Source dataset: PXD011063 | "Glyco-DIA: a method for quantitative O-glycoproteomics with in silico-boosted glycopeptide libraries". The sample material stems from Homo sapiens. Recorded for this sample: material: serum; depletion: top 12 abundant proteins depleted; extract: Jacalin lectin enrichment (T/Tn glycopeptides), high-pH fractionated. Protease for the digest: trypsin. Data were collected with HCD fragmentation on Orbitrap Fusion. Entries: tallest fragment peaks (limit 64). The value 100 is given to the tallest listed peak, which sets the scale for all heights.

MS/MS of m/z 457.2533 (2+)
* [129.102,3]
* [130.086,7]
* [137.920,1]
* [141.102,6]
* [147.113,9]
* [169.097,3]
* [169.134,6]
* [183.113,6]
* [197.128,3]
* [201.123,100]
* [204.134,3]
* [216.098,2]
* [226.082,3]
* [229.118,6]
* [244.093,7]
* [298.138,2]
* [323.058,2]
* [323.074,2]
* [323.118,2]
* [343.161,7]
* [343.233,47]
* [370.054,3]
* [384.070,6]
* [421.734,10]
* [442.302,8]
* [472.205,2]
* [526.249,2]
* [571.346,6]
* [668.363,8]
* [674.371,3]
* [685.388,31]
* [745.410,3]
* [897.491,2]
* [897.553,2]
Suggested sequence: DLNEVPVK 0.99
Molecular formula: C40H68N10O14
Monoisotopic mass: 912.4916 Da
Mass error: +0.4 ppm
Intensity explained: 81%
Backbone bonds with an ion: 5 of 7
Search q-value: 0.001
From protein: Leucine-rich repeat-containing protein 59 (LRRC59, Q96AG4)
Protein positions: 26-33
Precursor neutral mass: 912.492 Da
Peptide ends: one end was not made by the enzyme
Order not shown by the fragments: D1-L2, P6-V7
Annotated peaks: 201.123 a2 | 343.233 y3 | 685.388 y6 | 147.113 y1 | 442.302 y4 | 668.363 y6-NH3 | 130.086 y1-NH3 | 343.161 b3 | 244.093 internal-NE | 169.134 internal-VP-CO | 571.346 y5 | 229.118 b2 | 129.102 y1-H2O | 197.128 internal-VP | 226.082 internal-NE-H2O | 472.205 b4 | 216.098 internal-NE-CO